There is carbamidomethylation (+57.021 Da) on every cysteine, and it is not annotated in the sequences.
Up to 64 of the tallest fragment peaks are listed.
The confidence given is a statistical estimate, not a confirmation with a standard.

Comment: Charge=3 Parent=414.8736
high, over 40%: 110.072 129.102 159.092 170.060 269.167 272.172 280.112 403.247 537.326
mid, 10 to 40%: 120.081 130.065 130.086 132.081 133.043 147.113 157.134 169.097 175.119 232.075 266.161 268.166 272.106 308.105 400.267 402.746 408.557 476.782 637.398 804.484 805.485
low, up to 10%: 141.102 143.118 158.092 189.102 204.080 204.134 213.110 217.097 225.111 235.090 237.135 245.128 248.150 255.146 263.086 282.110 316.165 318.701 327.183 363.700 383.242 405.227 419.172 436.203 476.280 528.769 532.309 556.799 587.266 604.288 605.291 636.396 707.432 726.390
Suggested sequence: WCAVGHAEKGK
Chance of being right: 99%
Modifications: only the fixed ones
Chemical formula: C54H83N17O15S
Theoretical neutral mass: 1241.5975 Da
Error: +1.2 ppm
Intensity explained: 27%
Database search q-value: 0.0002
Observed mass: 1241.599 Da
Residues the ladder does not order: C2-V4, G5-H6, A7-K9
Explained peaks: immonium H = 110.072; y1-H2O = 129.102; y1-NH3 = 130.086; immonium C(cam) = 133.043; y1 = 147.113; immonium W = 159.092; y2 = 204.134; y7(2+) = 363.700; y10(2+) = 528.769; y5 = 532.309; y7 = 726.390

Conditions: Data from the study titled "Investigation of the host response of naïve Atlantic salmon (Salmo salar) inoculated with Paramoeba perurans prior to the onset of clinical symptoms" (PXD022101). Taxon: Salmo salar. The sample: material: blood serum. Digestion of the proteins employed trypsin. Measured on Q Exactive (HCD).